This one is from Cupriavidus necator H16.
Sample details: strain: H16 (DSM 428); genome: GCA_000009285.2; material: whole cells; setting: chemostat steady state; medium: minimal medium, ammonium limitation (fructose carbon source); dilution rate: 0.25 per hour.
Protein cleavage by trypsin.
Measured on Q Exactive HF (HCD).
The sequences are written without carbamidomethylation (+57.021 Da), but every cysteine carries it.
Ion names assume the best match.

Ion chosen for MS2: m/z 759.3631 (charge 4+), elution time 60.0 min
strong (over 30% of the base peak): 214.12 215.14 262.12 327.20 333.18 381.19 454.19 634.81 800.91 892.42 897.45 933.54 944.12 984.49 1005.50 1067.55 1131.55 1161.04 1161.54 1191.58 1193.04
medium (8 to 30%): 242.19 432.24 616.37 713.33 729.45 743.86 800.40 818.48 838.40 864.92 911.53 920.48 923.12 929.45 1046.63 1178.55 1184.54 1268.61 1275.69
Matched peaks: 713.33 = y6, 897.45 = y8, 984.49 = y9, 1131.55 = y10, 1268.61 = y11, 634.81 = y11^2, 743.86 = y13^2, 800.40 = y14^2, 864.92 = y15^2, 929.45 = y16^2, 1193.04 = y21^2, 838.40 = y22^3, 944.12 = y25^3, 262.12 = b3, 920.48 = y9-CH4SO, 1067.55 = y10-CH4SO, 1161.04 = y21-CH4SO^2, 242.19 = int(IK), 800.91 = y14^2 iso1, 1161.54 = y21-CH4SO^2 iso1
First choice: GFGFIKPDEGEEELFAHFSAIQM[Oxidation]SGFK
Est. probability: 99%
Elemental formula: C140H200N32O42S; Backbone bonds with an ion: 13 of 26; Source protein: Cold shock-like protein CspA (H16_A3054, Q0K792); Protein positions: 14-40; Species: Cupriavidus necator; Observed mass: 3033.423 Da; Order taken from the database: G1-F2, F4-I5, P7-E11, F15-A16, A20-I21, Q22-K27